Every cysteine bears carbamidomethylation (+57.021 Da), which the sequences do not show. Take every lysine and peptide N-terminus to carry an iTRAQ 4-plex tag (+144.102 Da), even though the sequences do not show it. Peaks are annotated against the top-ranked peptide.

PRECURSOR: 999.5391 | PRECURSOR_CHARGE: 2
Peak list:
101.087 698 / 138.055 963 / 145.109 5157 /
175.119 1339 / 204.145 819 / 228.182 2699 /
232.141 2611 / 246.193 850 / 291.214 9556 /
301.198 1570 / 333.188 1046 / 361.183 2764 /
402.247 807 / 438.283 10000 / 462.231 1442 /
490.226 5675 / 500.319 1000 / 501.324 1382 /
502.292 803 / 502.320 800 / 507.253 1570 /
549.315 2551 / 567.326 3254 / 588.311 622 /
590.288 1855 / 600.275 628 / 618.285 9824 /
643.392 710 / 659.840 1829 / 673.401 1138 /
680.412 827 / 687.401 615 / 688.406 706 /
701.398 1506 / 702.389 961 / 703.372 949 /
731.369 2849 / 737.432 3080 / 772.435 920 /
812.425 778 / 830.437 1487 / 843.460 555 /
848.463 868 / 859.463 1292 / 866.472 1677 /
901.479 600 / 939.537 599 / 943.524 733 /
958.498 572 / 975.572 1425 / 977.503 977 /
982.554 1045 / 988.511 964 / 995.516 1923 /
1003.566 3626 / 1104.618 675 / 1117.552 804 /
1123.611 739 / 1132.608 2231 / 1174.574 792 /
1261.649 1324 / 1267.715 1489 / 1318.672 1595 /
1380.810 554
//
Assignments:
  291.214 y1 +K
  438.283 y2 +F
  567.326 y3 +E
  680.412 y4 +I
  737.432 y5 +G
  866.472 y6 +E
  995.516 y7 +E
  1267.715 y8 +K
  232.141 b1 +S
  361.183 b2 +E
  490.226 b3 +E
  618.285 b4 +Q
  731.369 b5 +L
  1003.566 b6 +K
  502.292 b6++
  1132.608 b7 +E
  1261.649 b8 +E
  1318.672 b9 +G
  659.840 b9++
  549.315 y3-H2O
  848.463 y6-H2O
  977.503 y7-H2O
  600.275 b4-H2O
  204.145 a1
  333.188 a2
  462.231 a3
  590.288 a4
  703.372 a5
  975.572 a6
  1104.618 a7
  402.247 int. KE
  588.311 int. KEEG
  643.392 int. EQLK
  145.109 whole tag
Best hit: SEEQLKEEGIEFK, near certain
Chemical formula: C80[13C]9H144N19[15N]3O29 | Calculated mass: 1997.0683 Da | Precursor error: -2.3 ppm | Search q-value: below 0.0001 | Protein: Dihydrolipoyl dehydrogenase, mitochondrial (Dld, O08749) | Residues: 405-417 | Taxon: Mus musculus | Order not shown by the fragments: none

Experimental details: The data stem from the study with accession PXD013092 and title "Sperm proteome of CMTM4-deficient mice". Sample: Mus musculus. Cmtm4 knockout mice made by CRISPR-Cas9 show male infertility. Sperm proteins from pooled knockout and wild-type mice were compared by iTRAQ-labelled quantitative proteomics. Conditions of this sample: material: sperm; itraq mix: Cmtm4 knockout and wild type. Digestion protease: trypsin. Tandem mass spectra were obtained on Q Exactive.